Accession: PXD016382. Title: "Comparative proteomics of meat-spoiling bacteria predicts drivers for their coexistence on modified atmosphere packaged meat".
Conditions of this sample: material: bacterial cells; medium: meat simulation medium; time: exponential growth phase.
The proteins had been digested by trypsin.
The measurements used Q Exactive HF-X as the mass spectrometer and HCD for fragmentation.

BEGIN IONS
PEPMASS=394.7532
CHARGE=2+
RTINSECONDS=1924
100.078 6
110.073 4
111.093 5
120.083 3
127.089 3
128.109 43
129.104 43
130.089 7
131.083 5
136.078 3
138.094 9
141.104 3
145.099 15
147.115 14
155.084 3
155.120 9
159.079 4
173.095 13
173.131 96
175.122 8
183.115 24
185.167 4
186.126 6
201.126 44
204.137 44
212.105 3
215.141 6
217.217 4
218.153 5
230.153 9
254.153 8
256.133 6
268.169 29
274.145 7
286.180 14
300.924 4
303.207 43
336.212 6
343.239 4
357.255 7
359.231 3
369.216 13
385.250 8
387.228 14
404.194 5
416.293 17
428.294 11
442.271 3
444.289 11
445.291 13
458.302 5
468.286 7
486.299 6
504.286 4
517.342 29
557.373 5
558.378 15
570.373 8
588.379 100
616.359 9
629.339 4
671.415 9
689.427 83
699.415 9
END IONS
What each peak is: {"588.379": "y6", "173.131": "a2", "689.427": "y7", "201.126": "b2", "204.137": "y2", "129.104": "y1-H2O", "303.207": "y3", "517.342": "y5", "183.115": "b2-H2O", "416.293": "y4", "145.099": "internal TA-CO", "286.180": "y3-NH3", "387.228": "internal TATL", "147.115": "y1", "173.095": "internal TA", "671.415": "y7-H2O", "254.153": "b3-H2O", "385.250": "internal ATLV", "570.373": "y6-H2O", "468.286": "b5-H2O", "130.089": "y1-NH3", "274.145": "internal TAT", "336.212": "y7-H2O(2+)", "215.141": "internal TL", "256.133": "internal TAT-H2O", "186.126": "y2-H2O", "486.299": "b5", "458.302": "a5", "155.084": "internal TA-H2O"}
Proposed sequence: VTATLVGK, probability 99%
Molecular formula: C35H65N9O11 | Calculated monoisotopic mass: 787.4804 Da | Intensity explained: 71% | Bond coverage: 7 of 7 | Measured neutral mass: 787.492 Da | Residues the ladder does not order: none